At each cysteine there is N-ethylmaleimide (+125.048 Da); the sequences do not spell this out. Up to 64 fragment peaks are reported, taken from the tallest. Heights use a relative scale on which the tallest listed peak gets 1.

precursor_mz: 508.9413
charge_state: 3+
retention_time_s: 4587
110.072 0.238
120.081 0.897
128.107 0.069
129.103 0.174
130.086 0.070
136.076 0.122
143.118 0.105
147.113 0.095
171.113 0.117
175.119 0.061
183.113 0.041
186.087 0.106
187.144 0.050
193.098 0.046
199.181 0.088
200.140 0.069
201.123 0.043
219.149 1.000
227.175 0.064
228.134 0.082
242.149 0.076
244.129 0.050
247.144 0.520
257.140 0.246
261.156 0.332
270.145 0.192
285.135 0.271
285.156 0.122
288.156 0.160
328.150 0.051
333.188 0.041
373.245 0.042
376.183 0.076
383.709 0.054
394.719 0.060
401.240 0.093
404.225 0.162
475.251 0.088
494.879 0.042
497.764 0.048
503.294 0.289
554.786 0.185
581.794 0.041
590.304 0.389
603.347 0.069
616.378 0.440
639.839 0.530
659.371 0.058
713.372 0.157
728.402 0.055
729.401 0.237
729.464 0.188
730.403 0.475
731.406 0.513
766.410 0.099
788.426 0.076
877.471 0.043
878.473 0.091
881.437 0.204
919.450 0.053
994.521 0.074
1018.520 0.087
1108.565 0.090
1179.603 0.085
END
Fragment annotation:
| m/z | ion |
|---|---|
| 147.11 | y(1) |
| 261.16 | y(2) |
| 376.18 | y(3) |
| 475.25 | y(4) |
| 603.35 | y(5) |
| 766.41 | y(6) |
| 383.71 | y(6)++ |
| 881.44 | y(7) |
| 994.52 | y(8) |
| 497.76 | y(8)++ |
| 1108.57 | y(9) |
| 554.79 | y(9)++ |
| 1179.60 | y(10) |
| 590.30 | y(10)++ |
| 639.84 | y(11)++ |
| 713.37 | y(12)++ |
| 247.14 | b(2) |
| 129.10 | y(1)-H2O |
| 130.09 | y(1)-NH3 |
| 244.13 | y(2)-NH3 |
| 581.79 | y(10)-NH3++ |
| 219.15 | a(2) |
| 143.12 | internal VA-CO |
| 171.11 | internal VA |
| 186.09 | internal AN |
| 200.14 | internal NL-CO |
| 228.13 | internal NL |
| 285.16 | internal VAN |
| 120.08 | imm(F) |
| 136.08 | imm(Y) |
Leading candidate: VFVANLDYKVDNK (0.99)
Modified residues: none | Chemical formula: C70H109N17O21 | Theoretical neutral mass: 1523.7984 Da | Mass error: +2.4 ppm | Matched intensity: 56% | Bond coverage: 12 of 12 | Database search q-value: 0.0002 | Species: Drosophila melanogaster | Observed mass: 1523.802 Da | Order taken from the database: none

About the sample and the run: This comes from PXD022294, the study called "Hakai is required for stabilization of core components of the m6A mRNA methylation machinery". Species sampled: Drosophila melanogaster. Recorded for this sample: strain: S2R+; material: cells; silac mix: Hakai knockdown (heavy) vs lacZ control knockdown (light), forward. The proteins underwent trypsin digestion. For these measurements the instrument was Q Exactive Plus and fragmentation was done by HCD.